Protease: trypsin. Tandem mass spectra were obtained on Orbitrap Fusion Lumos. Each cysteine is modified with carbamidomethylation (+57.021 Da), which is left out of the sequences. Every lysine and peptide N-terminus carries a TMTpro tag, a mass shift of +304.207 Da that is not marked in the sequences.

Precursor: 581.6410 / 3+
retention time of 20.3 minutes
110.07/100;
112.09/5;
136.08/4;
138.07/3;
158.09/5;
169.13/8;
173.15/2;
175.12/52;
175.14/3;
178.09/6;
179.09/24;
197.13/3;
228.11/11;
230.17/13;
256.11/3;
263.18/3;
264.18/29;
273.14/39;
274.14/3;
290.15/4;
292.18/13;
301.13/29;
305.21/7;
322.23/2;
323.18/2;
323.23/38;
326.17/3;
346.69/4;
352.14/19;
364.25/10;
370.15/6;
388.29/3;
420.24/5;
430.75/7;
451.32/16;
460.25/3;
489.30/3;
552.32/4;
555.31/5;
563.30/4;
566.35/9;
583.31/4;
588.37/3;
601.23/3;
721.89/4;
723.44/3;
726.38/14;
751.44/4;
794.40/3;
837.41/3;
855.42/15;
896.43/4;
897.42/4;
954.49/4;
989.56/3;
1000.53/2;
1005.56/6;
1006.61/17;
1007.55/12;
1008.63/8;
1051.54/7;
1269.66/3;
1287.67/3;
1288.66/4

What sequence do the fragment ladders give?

The precursor's neutral mass is 1741.901 Da, given m/z 581.6410 and charge 3+.

From a start of water plus a proton (19.018), the y ions read from the C-terminal end:
y1 451.32: +432.30 = K(+304.21)
y2 566.35: +115.03 = D
y3 726.38: +160.03 = C(+57.02)
y4 855.42: +129.04 = E
y5 954.49: +99.07 = V
y6 1051.54: +97.05 = P
MH+ minus the last y ion: 691.37 = a gap of unknown composition

What the steps support is <gap 691.37>PVECDK; they leave the rest open.

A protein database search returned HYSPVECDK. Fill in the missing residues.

691.37 Da is [TMTpro]-HYS, whose residues add up to 691.361.
The peptide's calculated mass is 1741.895 Da.

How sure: very strong, 99%
Ions assigned:
  110.07 immonium H
  136.08 immonium Y
  305.21 intact tag
  346.69 b3++
  451.32 y1
  566.35 y2
  601.23 PVECD internal
  726.38 y3
  837.41 y4-H2O
  855.42 y4
  954.49 y5
  1051.54 y6